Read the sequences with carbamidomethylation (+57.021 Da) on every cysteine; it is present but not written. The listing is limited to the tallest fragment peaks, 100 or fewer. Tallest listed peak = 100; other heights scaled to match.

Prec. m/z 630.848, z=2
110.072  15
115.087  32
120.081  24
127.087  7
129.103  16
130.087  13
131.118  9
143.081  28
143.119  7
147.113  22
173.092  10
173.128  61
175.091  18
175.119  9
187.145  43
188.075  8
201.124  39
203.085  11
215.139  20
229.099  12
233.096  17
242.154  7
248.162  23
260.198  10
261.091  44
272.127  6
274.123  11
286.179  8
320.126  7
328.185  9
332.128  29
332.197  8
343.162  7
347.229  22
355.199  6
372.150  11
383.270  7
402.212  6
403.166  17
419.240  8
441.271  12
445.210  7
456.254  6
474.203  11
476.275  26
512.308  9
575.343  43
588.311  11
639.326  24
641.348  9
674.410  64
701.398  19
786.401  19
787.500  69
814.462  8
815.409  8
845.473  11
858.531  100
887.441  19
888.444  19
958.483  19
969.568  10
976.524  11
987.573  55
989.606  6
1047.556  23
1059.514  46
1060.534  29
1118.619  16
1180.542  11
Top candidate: AAMEALVVEVTK [0.99]
Modified residues: none; Molecular formula: C55H97N13O18S; Calculated mass: 1259.6795 Da; Bond coverage: 10 of 11; Source protein: ATP-dependent RNA helicase A (DHX9, Q08211); Position in protein: 1105-1116; Neutral mass: 1259.681 Da
Matched peaks:
| m/z | ion |
|---|---|
| 115.087 | a2 |
| 129.103 | y1-H2O |
| 130.087 | y1-NH3 |
| 143.081 | b2 |
| 147.113 | y1 |
| 173.128 | internal VT-CO |
| 175.091 | internal AM-CO |
| 201.124 | internal VT |
| 203.085 | internal AM |
| 233.096 | internal ME-CO |
| 248.162 | y2 |
| 261.091 | internal ME |
| 274.123 | b3 |
| 328.185 | internal VVE |
| 332.128 | internal AME |
| 347.229 | y3 |
| 403.166 | b4 |
| 441.271 | internal LVVE |
| 445.210 | internal MEAL |
| 474.203 | b5 |
| 476.275 | y4 |
| 575.343 | y5 |
| 674.410 | y6 |
| 787.500 | y7 |
| 858.531 | y8 |
| 969.568 | y9-H2O |
| 987.573 | y9 |
| 1118.619 | y10 |

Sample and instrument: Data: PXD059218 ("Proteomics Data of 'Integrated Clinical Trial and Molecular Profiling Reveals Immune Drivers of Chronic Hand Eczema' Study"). The sample material stems from Homo sapiens. Sample details: material: skin. Protein digestion was performed with trypsin. Fragmentation: HCD; instrument: Orbitrap Exploris 480.